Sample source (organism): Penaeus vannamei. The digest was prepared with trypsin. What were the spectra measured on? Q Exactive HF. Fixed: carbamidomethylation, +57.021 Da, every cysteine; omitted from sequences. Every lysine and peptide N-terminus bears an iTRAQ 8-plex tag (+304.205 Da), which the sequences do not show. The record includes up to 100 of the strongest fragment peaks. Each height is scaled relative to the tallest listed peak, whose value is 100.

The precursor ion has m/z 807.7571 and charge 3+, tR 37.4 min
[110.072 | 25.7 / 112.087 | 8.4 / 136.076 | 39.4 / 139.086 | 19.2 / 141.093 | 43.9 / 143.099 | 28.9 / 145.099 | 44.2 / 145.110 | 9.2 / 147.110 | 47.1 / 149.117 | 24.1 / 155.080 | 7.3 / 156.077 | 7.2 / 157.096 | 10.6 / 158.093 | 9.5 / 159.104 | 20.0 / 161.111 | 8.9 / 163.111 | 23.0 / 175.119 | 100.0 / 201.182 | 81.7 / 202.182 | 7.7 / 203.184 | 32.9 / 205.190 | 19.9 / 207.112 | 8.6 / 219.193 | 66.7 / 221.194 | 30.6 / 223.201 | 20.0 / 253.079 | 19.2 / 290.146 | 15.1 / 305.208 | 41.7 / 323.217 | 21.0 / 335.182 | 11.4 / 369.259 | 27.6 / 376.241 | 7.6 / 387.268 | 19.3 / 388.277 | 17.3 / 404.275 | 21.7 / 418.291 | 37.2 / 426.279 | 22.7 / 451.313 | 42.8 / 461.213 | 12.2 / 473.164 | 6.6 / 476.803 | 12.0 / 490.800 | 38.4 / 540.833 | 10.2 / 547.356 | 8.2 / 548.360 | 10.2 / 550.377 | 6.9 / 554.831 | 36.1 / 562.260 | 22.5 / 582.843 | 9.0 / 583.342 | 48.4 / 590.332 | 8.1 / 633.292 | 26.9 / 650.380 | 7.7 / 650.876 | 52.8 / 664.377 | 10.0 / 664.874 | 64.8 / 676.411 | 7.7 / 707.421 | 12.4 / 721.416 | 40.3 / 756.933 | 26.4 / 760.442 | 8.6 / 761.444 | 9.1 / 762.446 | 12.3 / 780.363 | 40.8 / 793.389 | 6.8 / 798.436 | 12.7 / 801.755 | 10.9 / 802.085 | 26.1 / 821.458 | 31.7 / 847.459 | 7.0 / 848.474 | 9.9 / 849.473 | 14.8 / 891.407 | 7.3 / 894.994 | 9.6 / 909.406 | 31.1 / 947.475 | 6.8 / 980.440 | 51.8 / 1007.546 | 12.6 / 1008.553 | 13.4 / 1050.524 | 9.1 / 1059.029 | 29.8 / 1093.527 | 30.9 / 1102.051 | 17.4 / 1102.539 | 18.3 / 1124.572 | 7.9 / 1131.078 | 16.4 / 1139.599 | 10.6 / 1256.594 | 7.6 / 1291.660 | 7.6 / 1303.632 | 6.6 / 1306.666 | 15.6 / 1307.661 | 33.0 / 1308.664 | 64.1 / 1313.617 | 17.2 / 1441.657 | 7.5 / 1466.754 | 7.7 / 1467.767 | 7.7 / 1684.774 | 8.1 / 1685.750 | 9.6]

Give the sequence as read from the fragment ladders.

From precursor m/z 807.7571 and charge 3+, the neutral mass comes to 2420.249 Da.

With water plus a proton (19.018) as the starting point, the y ladder from the C-terminus reads:
y1 175.119: +156.101 = R
y2 290.146: +115.027 = D
y4 461.213: +171.067 = tentatively G + N, order unknown
y5 562.260: +101.047 = T
y6 633.292: +71.032 = A
y7 780.363: +147.071 = F
y8 909.406: +129.043 = E
y9 980.440: +71.034 = A
y10 1093.527: +113.087 = L/I
y11 1256.594: +163.067 = Y
y12 1313.617: +57.023 = G
y13 1441.657: +128.040 = Q
The whole peptide (MH+) lies 979.60 above the last y ion, matching a gap, left open

Result: {979.60}QGYLAEFAT{171.067}DR, incomplete where a mass is shown. L = Leu or Ile.

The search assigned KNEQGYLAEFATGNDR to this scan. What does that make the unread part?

(+304.21)-K(+304.21)NE weighs 979.591, for the gap of 979.60.
GN weighs 171.064, for the gap of 171.067.
Total: 2420.255 Da calculated, 2420.249 Da from the precursor.

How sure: 99%
Assignments:
112.087,imm. R-NH3
136.076,imm. Y
158.093,y1-NH3+
175.119,y1+
290.146,y2+
369.259,b1++
426.279,b2++
461.213,y4+
490.800,b3++
554.831,b4++
562.260,y5+
583.342,b5++
633.292,y6+
664.874,b6++
721.416,b7++
756.933,b8++
780.363,y7+
801.755,prec-H2O+++
802.085,prec-NH3+++
821.458,b9++
891.407,y8-H2O+
894.994,b10++
909.406,y8+
980.440,y9+
1093.527,y10+
1256.594,y11+
1313.617,y12+
1441.657,y13+
1684.774,y15+